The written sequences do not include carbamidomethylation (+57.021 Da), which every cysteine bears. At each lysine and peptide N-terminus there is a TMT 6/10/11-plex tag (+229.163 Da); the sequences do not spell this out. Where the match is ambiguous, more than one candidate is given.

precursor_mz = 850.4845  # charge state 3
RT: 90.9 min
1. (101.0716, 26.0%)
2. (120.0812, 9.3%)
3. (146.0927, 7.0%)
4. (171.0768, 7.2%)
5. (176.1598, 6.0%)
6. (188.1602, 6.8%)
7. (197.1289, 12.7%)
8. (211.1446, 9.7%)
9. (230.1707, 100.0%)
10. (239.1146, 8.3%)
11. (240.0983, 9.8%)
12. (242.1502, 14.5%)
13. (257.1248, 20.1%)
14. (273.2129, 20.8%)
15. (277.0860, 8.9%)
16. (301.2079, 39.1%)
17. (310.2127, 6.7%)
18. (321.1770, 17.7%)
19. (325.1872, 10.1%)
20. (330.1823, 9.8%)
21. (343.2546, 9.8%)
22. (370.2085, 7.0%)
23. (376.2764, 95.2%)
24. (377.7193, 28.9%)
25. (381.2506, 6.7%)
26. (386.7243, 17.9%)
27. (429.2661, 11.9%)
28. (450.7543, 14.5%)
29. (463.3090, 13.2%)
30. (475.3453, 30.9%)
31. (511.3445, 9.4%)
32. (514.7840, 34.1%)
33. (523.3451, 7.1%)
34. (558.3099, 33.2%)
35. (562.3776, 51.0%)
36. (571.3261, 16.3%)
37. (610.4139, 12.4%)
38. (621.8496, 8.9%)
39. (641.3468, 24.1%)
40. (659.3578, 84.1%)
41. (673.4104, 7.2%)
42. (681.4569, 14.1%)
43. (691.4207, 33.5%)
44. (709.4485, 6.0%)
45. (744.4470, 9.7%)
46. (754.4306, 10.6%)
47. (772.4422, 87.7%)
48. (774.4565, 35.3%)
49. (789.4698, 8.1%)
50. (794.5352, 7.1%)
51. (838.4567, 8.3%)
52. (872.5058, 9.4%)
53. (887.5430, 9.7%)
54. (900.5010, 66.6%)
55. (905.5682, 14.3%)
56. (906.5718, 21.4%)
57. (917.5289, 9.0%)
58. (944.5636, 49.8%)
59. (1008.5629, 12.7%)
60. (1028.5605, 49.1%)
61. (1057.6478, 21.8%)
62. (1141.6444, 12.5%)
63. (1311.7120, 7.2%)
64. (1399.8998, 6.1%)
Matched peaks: 376.2764 is y1 +K, 475.3453 is y2 +V, 562.3776 is y3 +S, 691.4207 is y4 +E, 838.4567 is y5 +M[Oxidation], 1008.5629 is y7 +GL, 301.2079 is b1 +A, 429.2661 is b2 +Q, 558.3099 is b3 +E, 659.3578 is b4 +T, 772.4422 is b5 +L, 900.5010 is b6 +Q, 1028.5605 is b7 +Q, 1141.6444 is b8 +L, 673.4104 is y4-H2O, 774.4565 is y5-CH4SO, 887.5430 is y6-CH4SO, 944.5636 is y7-CH4SO, 1057.6478 is y8-CH4SO, 641.3468 is b4-H2O, 754.4306 is b5-H2O, 1311.7120 is b10-H2O, 273.2129 is a1, 744.4470 is a5, 872.5058 is a6, 242.1502 is internal LQ, 257.1248 is internal QQ, 277.0860 is internal M[Oxidation]E, 370.2085 is internal LQQ, 101.0716 is immonium Q, 230.1707 is intact tag
Candidates, best first:
1. AQETLQQLTSVLGLM[Oxidation]ESVK: secure
Modifications: oxidation on M15; Molecular formula: C105[13C]8H195N25[15N]2O36S; Precursor mass error: +5.1 ppm; Explained intensity: 72%; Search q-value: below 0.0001; Protein match: Perilipin-3 (Plin3, Q9DBG5); Species: Mus musculus; Measured neutral mass: 2548.432 Da; Order not shown by the fragments: T9-L12, G13-L14

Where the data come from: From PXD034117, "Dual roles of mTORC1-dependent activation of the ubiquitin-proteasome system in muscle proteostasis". Sample from Mus musculus. Conditions of this sample: material: skeletal muscle. Protease for the digest: trypsin. Instrument = Q Exactive HF.